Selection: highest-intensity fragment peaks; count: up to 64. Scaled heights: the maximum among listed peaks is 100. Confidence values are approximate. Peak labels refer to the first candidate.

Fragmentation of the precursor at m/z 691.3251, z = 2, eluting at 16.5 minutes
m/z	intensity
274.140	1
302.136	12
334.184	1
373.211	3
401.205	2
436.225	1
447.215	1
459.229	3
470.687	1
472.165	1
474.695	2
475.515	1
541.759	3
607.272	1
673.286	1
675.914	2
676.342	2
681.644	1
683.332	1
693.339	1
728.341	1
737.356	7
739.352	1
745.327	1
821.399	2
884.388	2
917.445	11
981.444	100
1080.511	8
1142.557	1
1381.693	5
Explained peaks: 274.140 a3 | 302.136 b3 | 401.205 b4 | 436.225 y3 | 728.341 b7-18 | 737.356 y6 | 884.388 y7 | 917.445 y8-64 | 981.444 y8 | 1080.511 y9
Proposed sequence: SDVVPM(ox)TAENFR, probability 0.90
Modified residues: oxidation on M6
Precursor error: +0.9 ppm
Matched intensity: 80%
Bonds covered: 5 of 11
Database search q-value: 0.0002
Protein: Peptidyl-prolyl cis-trans isomerase E (PPIE, Q9UNP9)
Location: 162-173
Organism: Homo sapiens

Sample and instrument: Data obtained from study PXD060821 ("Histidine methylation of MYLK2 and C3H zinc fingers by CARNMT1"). The study covers Caenorhabditis elegans and Homo sapiens. Recorded for this sample: strain: Flp-In T-REx 293 (HEK293-derived). The digestion used trypsin. MS/MS acquired on timsTOF Pro.